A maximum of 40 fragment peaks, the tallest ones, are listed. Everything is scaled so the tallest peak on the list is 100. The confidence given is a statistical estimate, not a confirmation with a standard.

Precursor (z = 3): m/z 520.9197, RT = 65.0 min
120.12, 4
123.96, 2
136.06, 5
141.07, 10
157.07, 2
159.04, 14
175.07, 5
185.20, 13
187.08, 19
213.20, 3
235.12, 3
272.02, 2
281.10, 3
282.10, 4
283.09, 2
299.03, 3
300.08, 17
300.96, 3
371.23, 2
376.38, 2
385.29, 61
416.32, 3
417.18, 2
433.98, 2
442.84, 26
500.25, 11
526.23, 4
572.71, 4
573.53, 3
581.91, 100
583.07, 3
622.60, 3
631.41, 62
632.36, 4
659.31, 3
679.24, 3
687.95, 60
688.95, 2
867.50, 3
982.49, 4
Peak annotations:
175.07  y1 +R
526.23  y4 +FFG
385.29  y6++ +SR
442.84  y7++ +D
500.25  y8++ +D
581.91  y9++ +Y
631.41  y10++ +V
687.95  y11++ +L
187.08  b2 +GE
300.08  b3 +L
157.07  y1-H2O
282.10  b3-H2O
659.31  b6-H2O
159.04  a2
371.23  a4
120.12  Imm-F
136.06  Imm-Y
Top hit: GELVYDDSRFFGR
Conf.: 99%
Modified residues: none
Elemental formula: C70H101N19O22
Calculated monoisotopic mass: 1559.7369 Da
Mass error: +0.3 ppm
Cleavages seen: 8 of 12
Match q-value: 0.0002
Neutral mass: 1559.737 Da
Order not fixed by the main ion series: G1-E2, S8-R9, F10-G12

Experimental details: The study's record names Rhizobium sp. Leaf68 and Sphingomonas sp. Leaf257. Digestion: trypsin. Run on Orbitrap Fusion, fragmented with HCD. Low-resolution MS/MS; allow 0.5 m/z on fragment masses.